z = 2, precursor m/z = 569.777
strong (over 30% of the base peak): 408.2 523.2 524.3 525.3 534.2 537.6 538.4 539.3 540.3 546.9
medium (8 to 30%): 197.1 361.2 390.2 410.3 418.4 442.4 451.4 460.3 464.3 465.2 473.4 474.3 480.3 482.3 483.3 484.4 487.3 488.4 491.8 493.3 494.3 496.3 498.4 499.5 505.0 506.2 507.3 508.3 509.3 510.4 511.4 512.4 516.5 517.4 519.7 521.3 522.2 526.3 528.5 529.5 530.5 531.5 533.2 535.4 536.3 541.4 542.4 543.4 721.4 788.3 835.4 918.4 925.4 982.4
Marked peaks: [(197.1, "b2-17"), (390.2, "b4-18"), (408.2, "b4"), (418.4, "y3 or b8^2"), (465.2, "b5"), (491.8, "y9^2"), (721.4, "b7"), (788.3, "y7"), (835.4, "b8"), (925.4, "y8"), (982.4, "y9")]
Candidate peptides:
* RGHGGQQNT[Formyl]R: 90%
Modifications: formylation on T9; Elemental formula: C43H71N21O16; Calculated monoisotopic mass: 1137.5388 Da; Intensity explained: 14%; Cleavages seen: 7 of 9; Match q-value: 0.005

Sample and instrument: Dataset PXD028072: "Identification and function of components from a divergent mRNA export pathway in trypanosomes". Material from Trypanosoma cruzi Dm28c was analysed. Recorded for this sample: strain: Dm28c; treatment: pull-down bait TcSub2. Cleavage enzyme: trypsin. Instrument for these spectra: LTQ Orbitrap XL ETD. Fragment m/z values are accurate only to about 0.5.